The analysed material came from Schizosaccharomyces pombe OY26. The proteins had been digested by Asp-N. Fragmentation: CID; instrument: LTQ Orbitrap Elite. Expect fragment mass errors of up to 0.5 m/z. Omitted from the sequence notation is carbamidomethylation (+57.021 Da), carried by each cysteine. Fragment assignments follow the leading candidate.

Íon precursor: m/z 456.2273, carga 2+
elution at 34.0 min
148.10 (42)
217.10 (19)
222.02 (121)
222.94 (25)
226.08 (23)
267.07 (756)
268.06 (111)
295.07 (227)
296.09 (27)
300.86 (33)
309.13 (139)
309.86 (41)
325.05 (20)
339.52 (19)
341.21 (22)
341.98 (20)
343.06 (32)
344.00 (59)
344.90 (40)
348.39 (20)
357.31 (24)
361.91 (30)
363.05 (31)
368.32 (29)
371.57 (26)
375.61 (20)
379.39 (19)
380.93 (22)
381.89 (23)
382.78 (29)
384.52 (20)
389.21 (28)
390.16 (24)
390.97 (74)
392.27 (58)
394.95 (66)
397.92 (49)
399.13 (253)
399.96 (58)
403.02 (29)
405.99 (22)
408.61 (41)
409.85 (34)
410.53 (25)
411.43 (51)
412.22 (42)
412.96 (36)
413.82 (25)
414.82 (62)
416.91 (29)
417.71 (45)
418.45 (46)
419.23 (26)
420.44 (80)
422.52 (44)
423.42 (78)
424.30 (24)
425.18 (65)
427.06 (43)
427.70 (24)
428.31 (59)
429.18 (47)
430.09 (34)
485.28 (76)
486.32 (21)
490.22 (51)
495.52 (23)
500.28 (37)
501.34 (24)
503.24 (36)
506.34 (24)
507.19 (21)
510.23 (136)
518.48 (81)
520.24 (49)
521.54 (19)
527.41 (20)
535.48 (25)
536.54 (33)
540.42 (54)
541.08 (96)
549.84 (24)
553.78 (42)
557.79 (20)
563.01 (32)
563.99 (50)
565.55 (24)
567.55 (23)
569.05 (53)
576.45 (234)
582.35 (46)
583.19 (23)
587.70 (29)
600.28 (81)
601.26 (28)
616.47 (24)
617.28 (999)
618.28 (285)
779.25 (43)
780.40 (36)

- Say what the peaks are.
  y5+ = 617.28; y5++ = 309.13; b2+ +MY = 295.07; y5-NH3+ = 600.28; a2+ = 267.07; y5-NH3+ M+1 = 601.26; y5+ M+1 = 618.28

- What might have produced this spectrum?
  MYPKMKN - 98%

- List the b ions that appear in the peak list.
  b2.

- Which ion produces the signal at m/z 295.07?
  The ion b2+ gives the peak at m/z 295.07; it corresponds to the first 2 residues (MY), charge 1+.